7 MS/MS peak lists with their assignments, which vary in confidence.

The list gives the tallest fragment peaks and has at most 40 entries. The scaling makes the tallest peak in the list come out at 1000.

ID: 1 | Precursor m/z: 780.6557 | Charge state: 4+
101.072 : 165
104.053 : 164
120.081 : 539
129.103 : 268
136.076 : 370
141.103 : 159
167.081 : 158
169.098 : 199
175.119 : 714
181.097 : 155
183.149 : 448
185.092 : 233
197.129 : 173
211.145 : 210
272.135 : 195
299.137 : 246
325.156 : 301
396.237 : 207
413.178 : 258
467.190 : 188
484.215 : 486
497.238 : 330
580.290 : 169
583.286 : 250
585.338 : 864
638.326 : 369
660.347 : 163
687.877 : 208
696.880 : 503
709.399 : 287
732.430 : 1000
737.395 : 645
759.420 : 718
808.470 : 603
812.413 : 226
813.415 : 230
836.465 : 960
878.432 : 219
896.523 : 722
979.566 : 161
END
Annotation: -
Interpretation: unidentified

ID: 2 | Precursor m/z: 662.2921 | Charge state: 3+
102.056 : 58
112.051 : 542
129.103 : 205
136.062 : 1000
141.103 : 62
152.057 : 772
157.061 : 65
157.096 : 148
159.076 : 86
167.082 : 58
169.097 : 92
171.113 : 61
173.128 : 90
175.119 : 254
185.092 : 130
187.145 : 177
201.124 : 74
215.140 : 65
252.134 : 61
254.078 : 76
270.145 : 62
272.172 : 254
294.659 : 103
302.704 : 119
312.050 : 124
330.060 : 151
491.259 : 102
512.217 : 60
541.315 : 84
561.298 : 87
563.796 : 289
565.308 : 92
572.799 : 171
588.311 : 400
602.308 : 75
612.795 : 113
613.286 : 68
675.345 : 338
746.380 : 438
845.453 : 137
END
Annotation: -
Interpretation: none found

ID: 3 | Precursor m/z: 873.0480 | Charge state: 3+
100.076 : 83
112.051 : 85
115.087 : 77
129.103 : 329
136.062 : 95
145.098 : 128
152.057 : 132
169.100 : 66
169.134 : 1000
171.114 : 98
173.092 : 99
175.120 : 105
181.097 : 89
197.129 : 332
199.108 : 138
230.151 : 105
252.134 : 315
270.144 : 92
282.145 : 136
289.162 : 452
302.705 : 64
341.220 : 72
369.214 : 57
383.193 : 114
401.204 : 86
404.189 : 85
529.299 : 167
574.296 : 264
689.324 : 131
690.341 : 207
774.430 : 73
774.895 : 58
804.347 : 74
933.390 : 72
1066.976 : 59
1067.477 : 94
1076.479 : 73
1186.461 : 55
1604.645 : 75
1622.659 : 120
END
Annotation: y1 +R = 175.120, y2 +N = 289.162, y3 +D = 404.189, y5 +GI = 574.296, y6 +D = 689.324, y7 +D = 804.347, y8 +E = 933.390, b2 +AT = 173.092, b3 +P = 270.144, b4 +V = 369.214, y15-H3PO4 = 1622.659, b3-H2O = 252.134, a2 = 145.098, a4 = 341.220, internal PTTT = 401.204, internal PTTTK = 529.299
Interpretation: ATPVPTTTKPASYS[Phospho]SDEDDGIDNR (confidence 35%); ATPVPTTTKPASYSS[Phospho]DEDDGIDNR (confidence 35%); ATPVPTTTKPAS[Phospho]YSSDEDDGIDNR (confidence 20%)

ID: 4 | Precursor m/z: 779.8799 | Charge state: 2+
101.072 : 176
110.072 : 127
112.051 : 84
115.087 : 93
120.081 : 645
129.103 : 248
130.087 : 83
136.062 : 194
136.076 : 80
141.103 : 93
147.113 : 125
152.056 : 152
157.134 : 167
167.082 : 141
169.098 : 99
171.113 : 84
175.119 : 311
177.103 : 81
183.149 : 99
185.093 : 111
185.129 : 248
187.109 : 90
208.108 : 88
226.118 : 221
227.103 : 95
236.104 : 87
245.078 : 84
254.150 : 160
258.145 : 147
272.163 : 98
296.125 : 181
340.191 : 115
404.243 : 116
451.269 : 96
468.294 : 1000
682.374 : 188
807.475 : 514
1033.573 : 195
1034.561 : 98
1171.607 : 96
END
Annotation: -
Interpretation: not identified

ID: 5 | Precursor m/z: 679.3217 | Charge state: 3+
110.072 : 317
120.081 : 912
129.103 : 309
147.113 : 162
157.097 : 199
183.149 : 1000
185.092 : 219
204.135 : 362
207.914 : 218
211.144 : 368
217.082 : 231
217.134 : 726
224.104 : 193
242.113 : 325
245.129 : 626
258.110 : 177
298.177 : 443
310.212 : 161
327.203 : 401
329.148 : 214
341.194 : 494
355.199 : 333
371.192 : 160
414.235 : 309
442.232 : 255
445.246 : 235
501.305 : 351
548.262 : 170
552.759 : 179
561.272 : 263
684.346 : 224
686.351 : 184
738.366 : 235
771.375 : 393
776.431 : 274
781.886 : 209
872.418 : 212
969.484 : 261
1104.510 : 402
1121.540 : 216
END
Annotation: y1 +K = 147.113, y2 +G = 204.135, y3 +H = 341.194, y6 +SQQ = 684.346, y7 +S = 771.375, y8 +T = 872.418, y9 +P = 969.484, b2 +FP = 245.129, b4 +IS = 445.246, b7 +PSG = 686.351, y1-H2O = 129.103, a2 = 217.134, internal PSG-H2O = 224.104, internal PSG = 242.113, internal PIS = 298.177, internal SPSG = 329.148, internal PSGI = 355.199, H immonium = 110.072, F immonium = 120.081
Interpretation: FPISPSGITS[Phospho]PTSSQQHGK (confidence 70%); FPISPSGIT[Phospho]SPTSSQQHGK (confidence 15%); FPIS[Phospho]PSGITSPTSSQQHGK (confidence 5%); FPISPS[Phospho]GITSPTSSQQHGK (confidence 5%)

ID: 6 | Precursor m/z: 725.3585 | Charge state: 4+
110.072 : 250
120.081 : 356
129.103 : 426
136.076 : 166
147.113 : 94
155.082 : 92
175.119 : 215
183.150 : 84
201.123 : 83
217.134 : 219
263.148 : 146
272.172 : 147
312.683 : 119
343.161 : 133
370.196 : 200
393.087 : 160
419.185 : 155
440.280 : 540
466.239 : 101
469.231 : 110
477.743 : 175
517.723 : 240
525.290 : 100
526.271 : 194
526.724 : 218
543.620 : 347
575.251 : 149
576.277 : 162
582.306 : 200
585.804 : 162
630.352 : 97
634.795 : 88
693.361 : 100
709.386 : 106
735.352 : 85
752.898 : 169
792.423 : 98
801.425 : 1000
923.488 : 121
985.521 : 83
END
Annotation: -
Interpretation: unassigned

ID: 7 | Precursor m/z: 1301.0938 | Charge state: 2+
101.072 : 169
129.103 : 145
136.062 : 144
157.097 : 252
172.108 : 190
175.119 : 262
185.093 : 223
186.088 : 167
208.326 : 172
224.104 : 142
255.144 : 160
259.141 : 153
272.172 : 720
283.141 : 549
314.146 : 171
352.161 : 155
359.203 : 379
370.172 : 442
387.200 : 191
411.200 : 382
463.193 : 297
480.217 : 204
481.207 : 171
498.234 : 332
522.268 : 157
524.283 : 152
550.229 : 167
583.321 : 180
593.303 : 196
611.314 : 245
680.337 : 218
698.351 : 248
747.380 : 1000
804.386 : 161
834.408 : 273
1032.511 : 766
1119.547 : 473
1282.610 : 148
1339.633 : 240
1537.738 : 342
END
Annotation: -
Interpretation: no confident match

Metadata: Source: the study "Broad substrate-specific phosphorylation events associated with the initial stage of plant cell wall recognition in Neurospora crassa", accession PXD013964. Sample: Neurospora crassa. Source instrument: Q Exactive.